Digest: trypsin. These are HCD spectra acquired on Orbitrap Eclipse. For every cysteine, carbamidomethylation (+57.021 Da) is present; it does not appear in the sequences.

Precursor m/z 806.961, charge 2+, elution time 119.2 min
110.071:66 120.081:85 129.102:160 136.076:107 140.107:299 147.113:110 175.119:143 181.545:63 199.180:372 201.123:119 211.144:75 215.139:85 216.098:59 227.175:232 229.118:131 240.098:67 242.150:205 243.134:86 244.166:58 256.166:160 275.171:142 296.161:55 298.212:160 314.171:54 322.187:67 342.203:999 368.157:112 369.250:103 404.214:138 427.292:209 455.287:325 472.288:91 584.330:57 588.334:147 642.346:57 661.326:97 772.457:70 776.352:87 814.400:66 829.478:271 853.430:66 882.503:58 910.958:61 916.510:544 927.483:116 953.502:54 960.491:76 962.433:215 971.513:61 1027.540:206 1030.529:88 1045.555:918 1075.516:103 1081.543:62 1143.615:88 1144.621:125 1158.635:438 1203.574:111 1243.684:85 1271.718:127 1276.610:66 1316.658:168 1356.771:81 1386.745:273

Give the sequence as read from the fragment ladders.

Converting the precursor at m/z 806.961 (2+) to neutral mass gives 1611.907 Da.

With water plus a proton (19.018) as the starting point, the y ladder from the C-terminus reads:
y1 147.113: +128.095 = K
y(n) 275.171: +128.058 = possibly Q, or A + G (order not shown)
y(n) 404.214: +129.043 = E
y(n) 588.334: +184.120 = possibly A + L/I (order not shown)
y(n) 772.457: +184.123 = possibly A + L/I (order not shown)
y(n) 829.478: +57.021 = G
y(n) 916.510: +87.032 = S
y(n) 1045.555: +129.045 = E
y(n) 1158.635: +113.080 = L/I
y(n) 1271.718: +113.083 = L/I
y(n) 1386.745: +115.027 = D
What remains between the final y ion and the whole peptide (MH+)? 226.17 = a mass that would fit L/I + L/I

b fragments, read from the N-terminus, starting with one proton (1.007):
b2 227.175: +226.168 = a mass that would fit L/I + L/I
b3 342.203: +115.028 = D
b4 455.287: +113.084 = L/I

What the steps support is <226.168>DLLESG<184.123><184.120>E<128.058>K; they leave the rest open. I and L are not distinguished.

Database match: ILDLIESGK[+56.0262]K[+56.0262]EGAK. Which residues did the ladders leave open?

226.168: IL, 226.168 by calculation
184.123: K[+56.0262], 184.121 by calculation
184.120: K[+56.0262], 184.121 by calculation
128.058: GA, 128.059 by calculation
The whole peptide comes to 1611.908 Da, against 1611.907 measured.

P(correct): 0.90
Fragment matches: 147.113 [y(1)+], 275.171 [y(3)+], 404.214 [y(4)+], 588.334 [y(5)+], 772.457 [y(6)+], 829.478 [y(7)+], 916.510 [y(8)+], 1045.555 [y(9)+], 1158.635 [y(10)+], 1271.718 [y(11)+], 1386.745 [y(12)+], 227.175 [b(2)+], 342.203 [b(3)+], 455.287 [b(4)+], 129.102 [y(1)-H2O+], 201.123 [y(2)-NH3+], 1027.540 [y(9)-H2O+], 199.180 [a(2)+], 427.292 [a(4)+], 215.139 [IE-CO internal], 229.118 [LD internal], 242.150 [GK[+56.0262] internal], 243.134 [IE internal], 296.161 [K[+56.0262]E-H2O internal], 314.171 [K[+56.0262]E internal], 369.250 [K[+56.0262]K[+56.0262] internal]